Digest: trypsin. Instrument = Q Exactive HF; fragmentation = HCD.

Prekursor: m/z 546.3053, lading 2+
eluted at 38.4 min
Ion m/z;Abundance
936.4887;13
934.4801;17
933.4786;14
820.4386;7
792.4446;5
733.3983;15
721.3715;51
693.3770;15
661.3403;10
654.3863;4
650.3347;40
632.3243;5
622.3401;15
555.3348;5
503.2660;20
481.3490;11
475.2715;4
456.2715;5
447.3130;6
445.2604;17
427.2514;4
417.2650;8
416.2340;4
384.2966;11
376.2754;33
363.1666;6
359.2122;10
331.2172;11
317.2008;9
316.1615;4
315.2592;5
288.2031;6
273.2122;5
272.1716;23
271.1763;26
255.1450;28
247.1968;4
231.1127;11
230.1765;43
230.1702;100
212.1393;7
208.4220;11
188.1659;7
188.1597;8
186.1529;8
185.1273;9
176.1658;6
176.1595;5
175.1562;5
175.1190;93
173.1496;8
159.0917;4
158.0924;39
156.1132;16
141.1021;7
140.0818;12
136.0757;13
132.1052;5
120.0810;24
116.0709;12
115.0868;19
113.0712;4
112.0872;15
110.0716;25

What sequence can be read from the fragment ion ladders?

The precursor appears at m/z 546.3053 with charge 2+; its neutral mass is 1090.596 Da.

y series from the C-terminal end, starting value H2O + H+ (19.018):
y1 175.1190: +156.1012 = R
y2 272.1716: +97.0526 = P
y(n) 733.3983: +461.2267 = an unread stretch
MH+ minus the last y ion: 358.21 = E with the terminal +229.16

Take a proton (1.007) as the start and read the b series from the N-terminus:
b1 359.2122: +358.2049 = E with the terminal +229.16
b2 416.2340: +57.0218 = G
b3 503.2660: +87.0320 = S
b4 650.3347: +147.0687 = F
b5 721.3715: +71.0368 = A
b6 820.4386: +99.0671 = V
Taking water and the last b ion from MH+ leaves 253.15 = possibly P + R

Matched to [TMT6plex]-EGSFAVPR, 1090.597 Da calc.

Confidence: 99%
Peak annotations: 112.0872 = immonium R-NH3, 120.0810 = immonium F, 158.0924 = y1-NH3+, 175.1190 = y1+, 230.1702 = whole tag, 255.1450 = y2-NH3+, 272.1716 = y2+, 331.2172 = a1+, 359.2122 = b1+, 363.1666 = internal-GSFA, 416.2340 = b2+, 475.2715 = a3+, 503.2660 = b3+, 622.3401 = a4+, 632.3243 = b4-H2O+, 650.3347 = b4+, 693.3770 = a5+, 721.3715 = b5+, 733.3983 = y7+, 792.4446 = a6+, 820.4386 = b6+